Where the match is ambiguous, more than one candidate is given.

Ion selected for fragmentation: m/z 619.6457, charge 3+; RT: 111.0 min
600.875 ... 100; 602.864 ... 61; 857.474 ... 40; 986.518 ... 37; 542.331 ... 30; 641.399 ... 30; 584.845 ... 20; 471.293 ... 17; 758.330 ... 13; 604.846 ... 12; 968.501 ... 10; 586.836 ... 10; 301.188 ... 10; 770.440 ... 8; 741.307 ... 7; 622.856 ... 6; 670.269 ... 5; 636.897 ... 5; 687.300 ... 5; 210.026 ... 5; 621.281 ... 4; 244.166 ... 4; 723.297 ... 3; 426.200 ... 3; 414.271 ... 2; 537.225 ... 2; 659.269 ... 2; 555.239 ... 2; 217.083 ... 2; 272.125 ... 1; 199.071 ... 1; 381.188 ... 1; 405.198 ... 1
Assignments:
244.166: y2
301.188: y3
414.271: y4
471.293: y5
542.331: y6
641.399: y7
770.440: y8
857.474: y9
986.518: y10
272.125: b3
687.300: b7
758.330: b8
968.501: y10-H2O
426.200: b5-H2O
555.239: b6-H2O
670.269: b7-NH3
741.307: b8-NH3
199.071: int(ES-H2O)
217.083: int(ES)
Shortlist: {"VGDATENALESEVAGLGPK": 0.99}
Elemental formula: C78H129N21O31; Calculated monoisotopic mass: 1855.9163 Da; Explained intensity: 50%; From protein: SAM domain-containing protein (CHLRE_10g419950v5, A0A2K3D937); Location: 335-353; Measured neutral mass: 1855.915 Da; Residues the ladder does not order: V1-D3, A4-N7, P18-K19

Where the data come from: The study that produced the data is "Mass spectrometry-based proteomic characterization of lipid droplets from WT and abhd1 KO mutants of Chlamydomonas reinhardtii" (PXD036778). The origin of the sample is Chlamydomonas reinhardtii. Sample conditions: material: isolated lipid droplets; treatment: nitrogen starvation; genotype: abhd1-2 knockout. Proteolysis was carried out with trypsin. Recorded on Q Exactive HF.